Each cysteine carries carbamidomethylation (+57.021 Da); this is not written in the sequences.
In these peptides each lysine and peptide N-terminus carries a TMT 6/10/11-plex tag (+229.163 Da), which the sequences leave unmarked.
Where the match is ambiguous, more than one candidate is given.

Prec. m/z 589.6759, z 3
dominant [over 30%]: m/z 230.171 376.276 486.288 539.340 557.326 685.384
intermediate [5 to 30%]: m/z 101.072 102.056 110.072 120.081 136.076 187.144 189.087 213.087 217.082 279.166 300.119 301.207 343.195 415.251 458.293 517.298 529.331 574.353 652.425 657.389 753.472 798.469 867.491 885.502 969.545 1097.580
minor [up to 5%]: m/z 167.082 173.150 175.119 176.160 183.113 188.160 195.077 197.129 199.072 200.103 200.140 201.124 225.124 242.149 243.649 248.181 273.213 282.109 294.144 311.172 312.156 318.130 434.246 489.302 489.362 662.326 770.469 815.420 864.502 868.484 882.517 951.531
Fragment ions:
| m/z | ion |
|---|---|
| 376.276 | y1 +K |
| 539.340 | y2 +Y |
| 652.425 | y3 +L |
| 753.472 | y4 +T |
| 882.517 | y5 +E |
| 969.545 | y6 +S |
| 301.207 | b1 +A |
| 415.251 | b2 +N |
| 486.288 | b3 +A |
| 557.326 | b4 +A |
| 685.384 | b5 +Q |
| 798.469 | b6 +L |
| 885.502 | b7 +S |
| 864.502 | y5-H2O |
| 951.531 | y6-H2O |
| 867.491 | b7-H2O |
| 1097.580 | b9-H2O |
| 273.213 | a1 |
| 458.293 | a3 |
| 529.331 | a4 |
| 657.389 | a5 |
| 770.469 | a6 |
| 183.113 | int LS-H2O |
| 189.087 | int SE-CO |
| 199.072 | int SE-H2O |
| 200.103 | int AQ |
| 201.124 | int LS |
| 217.082 | int SE |
| 242.149 | int QL |
| 300.119 | int SET-H2O |
| 318.130 | int SET |
| 101.072 | Imm-Q |
| 102.056 | Imm-E |
| 136.076 | Imm-Y |
| 230.171 | cleaved tag |
Candidates, best first: {"ANAAQLSETLYK": "firm"}
Molecular formula: C73[13C]8H133N17[15N]2O24
Theoretical neutral mass: 1765.9980 Da
Matched intensity: 83%
Precursor neutral mass: 1766.006 Da

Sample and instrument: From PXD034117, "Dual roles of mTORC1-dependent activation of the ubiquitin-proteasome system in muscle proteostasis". Organism(s): Mus musculus. Sample conditions: material: skeletal muscle. Proteins were proteolysed with trypsin. Which instrument? Q Exactive HF.